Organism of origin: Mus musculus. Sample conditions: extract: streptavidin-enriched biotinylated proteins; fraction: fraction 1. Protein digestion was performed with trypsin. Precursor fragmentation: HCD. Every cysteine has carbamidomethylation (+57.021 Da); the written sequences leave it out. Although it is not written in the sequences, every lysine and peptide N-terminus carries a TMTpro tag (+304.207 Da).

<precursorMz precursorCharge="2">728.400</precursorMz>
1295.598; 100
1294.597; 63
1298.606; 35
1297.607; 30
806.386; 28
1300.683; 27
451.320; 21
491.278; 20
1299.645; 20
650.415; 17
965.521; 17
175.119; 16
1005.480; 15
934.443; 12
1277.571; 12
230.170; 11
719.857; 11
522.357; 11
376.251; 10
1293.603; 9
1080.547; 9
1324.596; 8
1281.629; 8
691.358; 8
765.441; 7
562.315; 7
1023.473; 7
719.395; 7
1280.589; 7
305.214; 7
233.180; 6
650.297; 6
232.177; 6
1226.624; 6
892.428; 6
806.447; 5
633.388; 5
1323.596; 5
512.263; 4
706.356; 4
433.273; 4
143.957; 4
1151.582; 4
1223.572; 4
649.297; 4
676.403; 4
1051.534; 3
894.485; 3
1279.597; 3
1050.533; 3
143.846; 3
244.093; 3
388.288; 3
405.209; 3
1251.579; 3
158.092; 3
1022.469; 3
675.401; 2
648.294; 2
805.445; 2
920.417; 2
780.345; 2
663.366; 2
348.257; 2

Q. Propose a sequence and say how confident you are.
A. ADAEDQAK
ID confidence: 99%

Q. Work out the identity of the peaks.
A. 451.320 -> y(1) | 522.357 -> y(2) | 650.415 -> y(3) | 765.441 -> y(4) | 894.485 -> y(5) | 965.521 -> y(6) | 1080.547 -> y(7) | 376.251 -> b(1) | 491.278 -> b(2) | 562.315 -> b(3) | 691.358 -> b(4) | 806.386 -> b(5) | 934.443 -> b(6) | 1005.480 -> b(7) | 633.388 -> y(3)-17 | 348.257 -> a(1) | 663.366 -> a(4) | 719.395 -> prec-18^2+ | 305.214 -> cleaved tag